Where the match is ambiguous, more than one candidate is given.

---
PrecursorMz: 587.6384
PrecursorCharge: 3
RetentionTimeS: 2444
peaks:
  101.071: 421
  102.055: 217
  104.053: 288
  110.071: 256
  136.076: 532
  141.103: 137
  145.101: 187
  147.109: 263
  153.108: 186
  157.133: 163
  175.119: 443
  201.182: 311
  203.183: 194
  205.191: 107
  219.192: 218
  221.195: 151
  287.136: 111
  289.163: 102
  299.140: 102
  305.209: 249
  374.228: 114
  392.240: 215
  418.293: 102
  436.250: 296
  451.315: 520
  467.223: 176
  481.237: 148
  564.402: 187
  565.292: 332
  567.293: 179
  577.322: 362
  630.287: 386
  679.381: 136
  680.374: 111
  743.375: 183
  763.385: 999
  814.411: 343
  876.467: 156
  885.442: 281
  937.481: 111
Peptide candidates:
1. (itraq8)-SGQADLAAIYYER | 0.99
Modified residues: an iTRAQ 8-plex tag on the N-terminus; Intensity explained: 51%; Measured neutral mass: 1759.893 Da
Peak assignments:
| m/z | ion |
|---|---|
| 175.119 | y1 |
| 467.223 | y3 |
| 630.287 | y4 |
| 743.375 | y5 |
| 814.411 | y6 |
| 885.442 | y7 |
| 392.240 | b1 |
| 577.322 | b3 |
| 763.385 | b5 |
| 876.467 | b6 |
| 287.136 | y2-17 |
| 101.071 | immonium Q |
| 102.055 | immonium E |
| 136.076 | immonium Y |
| 305.209 | whole tag |

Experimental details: Sample species: Capra hircus. Recorded for this sample: strain: Anhui white goat; material: ovary; itraq mix: prepubertal and pubertal ovaries. The sample was digested using trypsin. The experiment used Q Exactive HF as its mass spectrometer.